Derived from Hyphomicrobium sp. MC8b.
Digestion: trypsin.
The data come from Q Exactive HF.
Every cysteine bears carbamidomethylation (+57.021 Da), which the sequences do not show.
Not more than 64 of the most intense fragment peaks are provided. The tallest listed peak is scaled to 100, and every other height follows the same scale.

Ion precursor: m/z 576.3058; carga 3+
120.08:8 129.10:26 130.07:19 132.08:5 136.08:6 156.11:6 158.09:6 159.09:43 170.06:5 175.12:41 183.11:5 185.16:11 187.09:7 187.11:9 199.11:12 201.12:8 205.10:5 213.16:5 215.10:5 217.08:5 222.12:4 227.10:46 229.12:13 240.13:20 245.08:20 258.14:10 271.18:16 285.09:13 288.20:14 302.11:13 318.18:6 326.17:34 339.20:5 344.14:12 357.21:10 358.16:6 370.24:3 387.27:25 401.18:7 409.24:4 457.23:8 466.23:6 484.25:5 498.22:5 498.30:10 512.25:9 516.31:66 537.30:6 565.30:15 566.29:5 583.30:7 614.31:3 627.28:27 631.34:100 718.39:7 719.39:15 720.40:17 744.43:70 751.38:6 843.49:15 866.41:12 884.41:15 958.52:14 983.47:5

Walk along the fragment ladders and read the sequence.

With m/z 576.3058 and charge 3+, the precursor has a neutral mass of 1725.896 Da.

For the y series, read from the C-terminus and start from water plus a proton (19.018):
y1 175.12: +156.10 = R
y2 288.20: +113.08 = L/I
y3 387.27: +99.07 = V
y4 516.31: +129.04 = E
y5 631.34: +115.03 = D
y6 744.43: +113.09 = L/I
y7 843.49: +99.06 = V
y8 958.52: +115.03 = D
Whole peptide (MH+) minus the last y ion: 768.38 = a gap of unknown composition

b-ion ladder, read starting at the N-terminus, from a single proton (1.007):
b2 258.14: +257.13 = maybe A + W, or E + K, or R + T; order not shown
b(n) 583.30: +325.16 = a gap of unknown composition
b(n) 884.41: +301.11 = maybe D + W; order not shown
b(n) 983.47: +99.06 = V

Across the two ladders, b 583.30 to the complement of y 958.52: 186.09 = W

Result: [257.13][325.16]WDVLDEVLR, incomplete where a mass is shown. Read L as L or I.

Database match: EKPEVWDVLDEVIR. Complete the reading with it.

Gap 257.13 -> EK (257.138)
Gap 325.16 -> PEV (325.164)
Peptide mass: 1725.894 Da (calculated).

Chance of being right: 0.99
Peaks accounted for: y1-NH3 158.09; Imm-W 159.09; y1 175.12; int(VL-CO) 185.16; int(DV-CO) 187.11; int(PE-CO) 199.11; int(EV-CO) 201.12; int(VL) 213.16; int(DV) 215.10; int(DE-CO) 217.08; int(PE) 227.10; int(EV) 229.12; b2-H2O 240.13; int(DE) 245.08; b2 258.14; y2-NH3 271.18; y2 288.20; int(WD) 302.11; int(PEV) 326.17; int(DEV) 344.14; int(LDE) 358.16; y3-NH3 370.24; y3 387.27; int(VWD) 401.18; int(VLDE) 457.23; b4-H2O 466.23; y4-H2O 498.30; int(PEVW) 512.25; y4 516.31; b5-H2O 565.30; b5 583.30; y5-NH3 614.31; int(PEVWD) 627.28; y5 631.34; y6 744.43; b6-H2O 751.38; y7 843.49; b7-H2O 866.41; b7 884.41; y8 958.52; b8 983.47